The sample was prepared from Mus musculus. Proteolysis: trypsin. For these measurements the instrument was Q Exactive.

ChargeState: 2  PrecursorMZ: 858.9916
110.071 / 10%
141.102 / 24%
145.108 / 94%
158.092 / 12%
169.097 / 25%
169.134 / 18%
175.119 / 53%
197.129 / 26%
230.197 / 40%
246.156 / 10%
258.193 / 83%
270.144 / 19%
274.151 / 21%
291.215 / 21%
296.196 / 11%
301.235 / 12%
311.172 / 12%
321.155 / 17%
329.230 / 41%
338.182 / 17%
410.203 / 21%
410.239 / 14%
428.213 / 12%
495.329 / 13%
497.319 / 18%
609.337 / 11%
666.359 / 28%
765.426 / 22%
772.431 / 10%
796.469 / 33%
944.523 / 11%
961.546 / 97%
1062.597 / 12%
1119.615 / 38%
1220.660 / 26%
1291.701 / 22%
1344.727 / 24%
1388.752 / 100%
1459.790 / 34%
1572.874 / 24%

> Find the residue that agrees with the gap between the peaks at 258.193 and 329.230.
It works out to 71.037, which fits alanine (A) (residue mass 71.037).

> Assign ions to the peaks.
m/z 175.119: y1
m/z 338.182: y2
m/z 609.337: y5
m/z 666.359: y6
m/z 765.426: y7
m/z 961.546: y9
m/z 1062.597: y10
m/z 1119.615: y11
m/z 1220.660: y12
m/z 1291.701: y13
m/z 1388.752: y14
m/z 1459.790: y15
m/z 258.193: b1
m/z 329.230: b2
m/z 497.319: b4
m/z 158.092: y1-NH3
m/z 321.155: y2-NH3
m/z 944.523: y9-NH3
m/z 230.197: a1
m/z 301.235: a2
m/z 141.102: internal-AP-CO
m/z 169.097: internal-AP
m/z 169.134: internal-PV-CO
m/z 197.129: internal-PV
m/z 270.144: internal-PAT
m/z 296.196: internal-PVV
m/z 410.239: internal-PVVGG
m/z 428.213: internal-PATGT
m/z 145.108: cleaved tag

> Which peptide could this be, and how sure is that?
(itraq4)-LAPATGTPVVGGLTYR 99%

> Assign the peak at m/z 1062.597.
mz=1062.597; ion=y10; description=the last 10 residues (TPVVGGLTYR), charge 1+